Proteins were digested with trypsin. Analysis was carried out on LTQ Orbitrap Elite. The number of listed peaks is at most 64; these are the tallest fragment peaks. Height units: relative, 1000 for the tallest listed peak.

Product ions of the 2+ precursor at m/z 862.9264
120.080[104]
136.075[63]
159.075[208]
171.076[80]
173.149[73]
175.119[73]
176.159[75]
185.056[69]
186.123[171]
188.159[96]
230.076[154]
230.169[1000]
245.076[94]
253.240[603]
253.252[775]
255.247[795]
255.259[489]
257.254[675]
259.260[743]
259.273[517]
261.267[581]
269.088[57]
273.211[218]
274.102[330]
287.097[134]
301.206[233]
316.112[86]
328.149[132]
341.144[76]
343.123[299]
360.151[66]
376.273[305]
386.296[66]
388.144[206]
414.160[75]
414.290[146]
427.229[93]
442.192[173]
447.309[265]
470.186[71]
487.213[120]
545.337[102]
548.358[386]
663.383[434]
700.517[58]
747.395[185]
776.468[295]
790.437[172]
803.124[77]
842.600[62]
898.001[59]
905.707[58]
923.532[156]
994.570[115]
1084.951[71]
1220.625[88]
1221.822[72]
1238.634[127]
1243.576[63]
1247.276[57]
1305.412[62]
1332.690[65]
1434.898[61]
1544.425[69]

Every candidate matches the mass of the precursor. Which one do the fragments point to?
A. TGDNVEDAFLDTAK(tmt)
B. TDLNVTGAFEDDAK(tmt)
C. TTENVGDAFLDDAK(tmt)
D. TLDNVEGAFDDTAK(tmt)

Choice A, TGDNVEDAFLDTAK(tmt). The matched b and y ions number 12 for A, 2 for B, 3 for C and 4 for D.

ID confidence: 0.99
Ion assignments:
y1	376.273
y2	447.309
y3	548.358
y4	663.383
y5	776.468
y6	923.532
y7	994.570
y9	1238.634
b2	159.075
b3	274.102
b4	388.144
b5	487.213
y9-H2O	1220.625
b5-NH3	470.186
a4	360.151
internal GDN	287.097
internal EDA	316.112
imm(F)	120.080
whole tag	230.169